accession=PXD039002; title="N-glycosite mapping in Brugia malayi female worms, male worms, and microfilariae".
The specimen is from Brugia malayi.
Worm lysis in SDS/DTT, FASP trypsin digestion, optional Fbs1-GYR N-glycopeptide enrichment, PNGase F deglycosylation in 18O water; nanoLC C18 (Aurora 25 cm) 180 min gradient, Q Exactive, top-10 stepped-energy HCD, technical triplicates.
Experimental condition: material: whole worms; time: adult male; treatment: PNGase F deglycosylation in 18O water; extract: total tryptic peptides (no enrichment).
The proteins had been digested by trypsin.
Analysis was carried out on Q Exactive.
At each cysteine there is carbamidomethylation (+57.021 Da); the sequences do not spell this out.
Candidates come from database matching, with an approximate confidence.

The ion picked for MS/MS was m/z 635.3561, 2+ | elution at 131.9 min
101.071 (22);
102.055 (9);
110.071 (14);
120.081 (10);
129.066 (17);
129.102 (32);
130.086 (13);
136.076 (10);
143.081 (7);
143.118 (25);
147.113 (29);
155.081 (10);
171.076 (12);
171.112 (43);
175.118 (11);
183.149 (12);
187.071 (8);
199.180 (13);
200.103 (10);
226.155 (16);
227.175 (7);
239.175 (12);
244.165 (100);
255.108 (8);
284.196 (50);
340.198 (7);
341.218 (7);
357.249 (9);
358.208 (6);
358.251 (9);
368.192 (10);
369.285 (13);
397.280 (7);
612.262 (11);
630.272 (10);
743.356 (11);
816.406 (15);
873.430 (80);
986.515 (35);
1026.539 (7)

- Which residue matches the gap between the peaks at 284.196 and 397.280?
  Taking the difference yields 113.084, in agreement with leucine or isoleucine (L/I), residue mass 113.084.

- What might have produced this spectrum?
  IGIIGGTGLEDPK
Conf.: 99%
Close rivals: -

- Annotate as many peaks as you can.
  244.17 (y2); 873.43 (y9); 284.20 (b3); 171.11 (b2); 986.52 (y10); 129.10 (y1-H2O); 147.11 (y1); 143.12 (a2); 226.16 (y2-H2O); 816.41 (y8); 199.18 (internal II-CO); 369.29 (a4); 130.09 (y1-NH3); 102.06 (immonium E); 341.22 (internal GIIG); 397.28 (b4); 1026.54 (b11); 227.18 (internal II)

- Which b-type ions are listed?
  b2, b3, b4 and b11.

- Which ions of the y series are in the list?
  y1, y2, y8, y9 and y10.

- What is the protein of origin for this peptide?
  S-methyl-5'-thioadenosine phosphorylase (Bm1716, A0A0K0J2R9), residues 5 to 17.